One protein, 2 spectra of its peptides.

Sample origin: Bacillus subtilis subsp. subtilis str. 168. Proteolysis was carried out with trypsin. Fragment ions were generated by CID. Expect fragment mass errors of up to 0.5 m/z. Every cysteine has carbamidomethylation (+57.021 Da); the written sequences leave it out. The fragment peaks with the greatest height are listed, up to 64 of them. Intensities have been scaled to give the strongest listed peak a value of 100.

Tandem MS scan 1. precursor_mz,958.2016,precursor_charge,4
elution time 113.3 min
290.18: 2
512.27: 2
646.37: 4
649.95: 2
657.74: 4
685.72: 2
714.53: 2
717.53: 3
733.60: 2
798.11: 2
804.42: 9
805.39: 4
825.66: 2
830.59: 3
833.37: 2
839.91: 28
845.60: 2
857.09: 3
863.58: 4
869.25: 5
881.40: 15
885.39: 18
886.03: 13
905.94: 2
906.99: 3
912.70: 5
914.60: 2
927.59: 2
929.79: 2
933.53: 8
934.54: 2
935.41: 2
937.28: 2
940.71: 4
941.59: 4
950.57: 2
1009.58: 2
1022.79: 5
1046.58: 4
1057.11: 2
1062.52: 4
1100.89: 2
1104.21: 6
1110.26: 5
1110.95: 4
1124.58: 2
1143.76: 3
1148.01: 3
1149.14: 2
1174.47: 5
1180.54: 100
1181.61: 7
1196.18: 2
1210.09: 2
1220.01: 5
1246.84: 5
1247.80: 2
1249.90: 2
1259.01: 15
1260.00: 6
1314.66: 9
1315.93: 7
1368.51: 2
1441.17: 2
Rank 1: YEPLSQGFLHAAPPDIYRNPDDADTLESANEIDR (near certain)
Matched peaks:
m/z 290.18: y2
m/z 646.37: y5
m/z 717.53: y6
m/z 804.42: y7
m/z 805.39: y7 13C
m/z 933.53: y8
m/z 934.54: y8 13C
m/z 1046.58: y9
m/z 1259.01: y22²⁺
m/z 1314.66: b12

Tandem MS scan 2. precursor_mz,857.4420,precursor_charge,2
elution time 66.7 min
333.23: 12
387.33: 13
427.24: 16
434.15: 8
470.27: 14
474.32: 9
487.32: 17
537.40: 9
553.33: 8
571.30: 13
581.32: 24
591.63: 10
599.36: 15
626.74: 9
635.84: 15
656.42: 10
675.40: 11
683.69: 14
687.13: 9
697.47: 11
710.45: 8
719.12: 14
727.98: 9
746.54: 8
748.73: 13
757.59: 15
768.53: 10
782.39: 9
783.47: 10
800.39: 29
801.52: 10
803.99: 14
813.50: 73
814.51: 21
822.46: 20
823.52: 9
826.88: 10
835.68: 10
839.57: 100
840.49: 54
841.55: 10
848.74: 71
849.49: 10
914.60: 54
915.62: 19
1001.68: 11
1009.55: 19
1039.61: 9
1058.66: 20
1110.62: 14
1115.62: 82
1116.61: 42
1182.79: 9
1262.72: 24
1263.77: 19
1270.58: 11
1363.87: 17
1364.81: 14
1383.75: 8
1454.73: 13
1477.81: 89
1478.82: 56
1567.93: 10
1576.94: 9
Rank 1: HVNTFGGSPAACALALK (near certain)
Matched peaks:
m/z 333.23: b3-H2O
m/z 571.30: a5
m/z 581.32: b5-H2O
m/z 599.36: b5
m/z 635.84: b13²⁺
m/z 656.42: b6
m/z 675.40: y6
m/z 746.54: y7
m/z 782.39: b8-H2O
m/z 783.47: b8-NH3
m/z 800.39: b8
m/z 801.52: b8 13C
m/z 848.74: p-H2O²⁺
m/z 914.60: y9
m/z 915.62: y9 13C
m/z 1001.68: y10
m/z 1039.61: b11
m/z 1058.66: y11
m/z 1115.62: y12
m/z 1116.61: y12 13C
m/z 1262.72: y13
m/z 1263.77: y13 13C
m/z 1270.58: b13
m/z 1363.87: y14
m/z 1364.81: y14 13C
m/z 1383.75: b14
m/z 1454.73: b15
m/z 1477.81: y15
m/z 1478.82: y15 13C
m/z 1567.93: b16
m/z 1576.94: y16

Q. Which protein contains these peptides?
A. Uncharacterized aminotransferase YhxA (yhxA, P33189).

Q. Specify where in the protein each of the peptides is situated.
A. YEPLSQGFLHAAPPDIYRNPDDADTLESANEIDR (172-205), HVNTFGGSPAACALALK (316-332).

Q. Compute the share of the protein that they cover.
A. 51 of 450 residues; coverage 11%.